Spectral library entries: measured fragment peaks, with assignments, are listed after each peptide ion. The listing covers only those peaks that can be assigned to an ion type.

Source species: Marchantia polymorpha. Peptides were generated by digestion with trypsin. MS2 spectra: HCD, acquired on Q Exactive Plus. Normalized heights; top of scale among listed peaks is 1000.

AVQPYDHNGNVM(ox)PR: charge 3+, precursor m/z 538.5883
143.118; 1000 (a2)
658.295; 735 (y11++)
101.071; 634 (imm Q)
713.812; 404 (y12-NH3++)
171.113; 398 (b2)
626.294; 383 (y11-CH4SO++)
713.319; 231 (y12-H2O++)
272.172; 224 (y2)
803.382; 197 (y7)
110.071; 182 (imm H)
470.724; 175 (y8++)
689.340; 167 (y6)
609.768; 160 (y10++)
739.384; 158 (y7-CH4SO)
528.237; 150 (y9++)
136.075; 143 (imm Y)
299.171; 137 (b3)
175.119; 130 (y1)
649.785; 120 (y11-NH3++)
625.342; 106 (y6-CH4SO)
419.209; 95 (y3)
Assignment confidence: 99%

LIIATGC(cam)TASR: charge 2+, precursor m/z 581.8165
199.180; 1000 (a2)
936.455; 906 (y9)
823.370; 856 (y8)
227.175; 810 (b2)
752.334; 692 (y7)
651.286; 386 (y6)
185.128; 143 (internal IA)
157.133; 122 (internal IA-CO)
340.259; 112 (b3)
175.119; 111 (y1)
459.727; 110 (y9-H2O++)
918.446; 81 (y9-H2O)
403.185; 80 (y8-H2O++)
594.266; 74 (y5)
805.360; 61 (y8-H2O)
298.212; 59 (internal IIA)
268.166; 52 (internal IAT-H2O)
411.296; 40 (b4)
434.233; 40 (y4)
159.076; 36 (internal TG)
286.176; 35 (internal IAT)
333.187; 33 (y3)
173.091; 33 (internal AT)
Assignment confidence: 99%

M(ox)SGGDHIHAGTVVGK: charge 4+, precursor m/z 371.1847
204.134; 1000 (y2)
303.202; 615 (y3)
129.102; 497 (y1-H2O)
147.113; 380 (y1)
110.071; 380 (imm H)
186.123; 247 (y2-H2O)
130.086; 236 (y1-NH3)
357.650; 115 (b7++)
402.271; 107 (y4)
187.108; 100 (y2-NH3)
560.339; 99 (y6)
631.374; 83 (y7)
152.105; 79 (y3++)
531.724; 68 (b11-H2O++)
416.551; 59 (y13+++)
503.316; 53 (y5)
714.290; 50 (b7)
464.148; 49 (b5)
Assignment confidence: 99%